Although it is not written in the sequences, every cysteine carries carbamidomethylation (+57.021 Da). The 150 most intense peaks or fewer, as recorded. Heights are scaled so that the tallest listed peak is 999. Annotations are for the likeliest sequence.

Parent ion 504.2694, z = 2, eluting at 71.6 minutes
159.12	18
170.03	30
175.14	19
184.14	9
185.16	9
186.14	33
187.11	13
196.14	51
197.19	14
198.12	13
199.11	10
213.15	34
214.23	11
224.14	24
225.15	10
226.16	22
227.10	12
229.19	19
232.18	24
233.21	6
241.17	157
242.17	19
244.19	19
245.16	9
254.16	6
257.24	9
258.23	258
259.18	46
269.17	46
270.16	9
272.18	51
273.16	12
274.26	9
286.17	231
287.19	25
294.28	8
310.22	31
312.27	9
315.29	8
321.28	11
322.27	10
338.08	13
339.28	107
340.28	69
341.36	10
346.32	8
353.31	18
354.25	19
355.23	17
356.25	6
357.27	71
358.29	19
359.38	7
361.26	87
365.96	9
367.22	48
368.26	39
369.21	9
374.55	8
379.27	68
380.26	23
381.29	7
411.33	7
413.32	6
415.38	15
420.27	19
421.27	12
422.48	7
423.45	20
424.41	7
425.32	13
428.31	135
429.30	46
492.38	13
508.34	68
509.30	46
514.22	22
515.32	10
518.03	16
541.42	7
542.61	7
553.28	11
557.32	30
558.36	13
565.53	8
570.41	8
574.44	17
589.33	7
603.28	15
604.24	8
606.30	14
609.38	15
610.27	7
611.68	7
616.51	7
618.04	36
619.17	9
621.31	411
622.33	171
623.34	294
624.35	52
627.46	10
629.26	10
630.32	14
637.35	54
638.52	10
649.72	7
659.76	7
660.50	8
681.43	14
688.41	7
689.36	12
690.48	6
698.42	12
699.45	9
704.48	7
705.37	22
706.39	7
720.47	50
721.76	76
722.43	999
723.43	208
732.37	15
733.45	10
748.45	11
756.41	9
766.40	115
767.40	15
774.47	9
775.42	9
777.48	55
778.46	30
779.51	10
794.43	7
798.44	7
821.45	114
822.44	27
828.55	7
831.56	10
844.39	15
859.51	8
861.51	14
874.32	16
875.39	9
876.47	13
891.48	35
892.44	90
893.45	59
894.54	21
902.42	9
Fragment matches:
310.22,y2 +YK
623.34,y5 +NAQ
722.43,y6 +V
821.45,y7 +V
286.17,b2 +WV
705.37,y6-NH3
367.22,b3-H2O
258.23,a2
357.27,a3
624.35,y5 iso1
706.39,y6-NH3 iso1
723.43,y6 iso1
822.44,y7 iso1
Best hit: WVVNAQYK
Probability correct: 0.99
Mods: none; Formula: C48H70N12O12; Theoretical neutral mass: 1006.5236 Da; Error: +0.6 ppm; Backbone bonds with an ion: 4 of 7; Observed mass: 1006.524 Da; Residues whose order the peaks leave open: N4-Q6, Y7-K8

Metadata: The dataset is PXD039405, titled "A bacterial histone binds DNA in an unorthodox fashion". The sample: organism: Bdellovibrio bacteriovorus; material: cells; extract: sucrose gradient top fraction (soluble cytosolic proteins); method: LTQ Orbitrap Velos, CID, 120 min stepped gradient. The sample was digested using trypsin. These are CID spectra. Fragment m/z values are accurate only to about 0.5.